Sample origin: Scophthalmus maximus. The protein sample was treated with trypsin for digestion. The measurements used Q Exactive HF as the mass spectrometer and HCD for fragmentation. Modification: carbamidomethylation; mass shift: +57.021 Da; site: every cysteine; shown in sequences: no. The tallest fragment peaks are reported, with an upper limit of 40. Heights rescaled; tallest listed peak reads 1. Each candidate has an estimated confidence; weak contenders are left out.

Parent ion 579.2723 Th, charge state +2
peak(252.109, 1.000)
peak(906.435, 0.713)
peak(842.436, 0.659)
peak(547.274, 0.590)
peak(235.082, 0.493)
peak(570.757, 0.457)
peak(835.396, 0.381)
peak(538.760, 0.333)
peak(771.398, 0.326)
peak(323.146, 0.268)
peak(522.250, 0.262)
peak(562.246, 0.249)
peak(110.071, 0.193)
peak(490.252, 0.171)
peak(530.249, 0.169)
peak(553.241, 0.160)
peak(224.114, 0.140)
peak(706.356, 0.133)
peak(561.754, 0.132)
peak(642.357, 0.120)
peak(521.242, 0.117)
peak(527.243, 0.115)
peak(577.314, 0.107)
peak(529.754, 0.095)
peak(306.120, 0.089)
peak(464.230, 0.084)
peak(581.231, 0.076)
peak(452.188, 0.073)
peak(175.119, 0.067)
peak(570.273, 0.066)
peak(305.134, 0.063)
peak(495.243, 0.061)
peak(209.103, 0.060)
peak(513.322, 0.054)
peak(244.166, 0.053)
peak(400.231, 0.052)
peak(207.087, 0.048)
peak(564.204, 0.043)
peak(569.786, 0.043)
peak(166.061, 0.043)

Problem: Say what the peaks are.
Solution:
* 175.119 = y1 +R
* 464.230 = y4 +AAM[Oxidation]
* 577.314 = y5 +L
* 706.356 = y6 +E
* 835.396 = y7 +E
* 906.435 = y8 +A
* 522.250 = y9^2 +H
* 252.109 = b2 +NH
* 323.146 = b3 +A
* 452.188 = b4 +E
* 581.231 = b5 +E
* 400.231 = y4-64
* 642.357 = y6-64
* 771.398 = y7-64
* 842.436 = y8-64
* 490.252 = y9-64^2
* 235.082 = b2-17
* 305.134 = b3-18
* 306.120 = b3-17
* 564.204 = b5-17
* 224.114 = a2
* 547.274 = parent-64^2
* 570.757 = parent-17^2
* 209.103 = int HA
* 110.071 = immonium H

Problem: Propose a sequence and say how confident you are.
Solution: NHAEELAAM[Oxidation]R (confidence 0.99)

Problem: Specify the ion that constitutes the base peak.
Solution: m/z 252.109, ion b2, the first 2 residues (NH), charge 1+.

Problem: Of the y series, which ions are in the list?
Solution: y1, y4, y5, y6, y7, y8 and y9.

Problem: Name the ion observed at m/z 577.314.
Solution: Peak at m/z 577.314, assigned y5: the last 5 residues (LAAMR), charge 1+.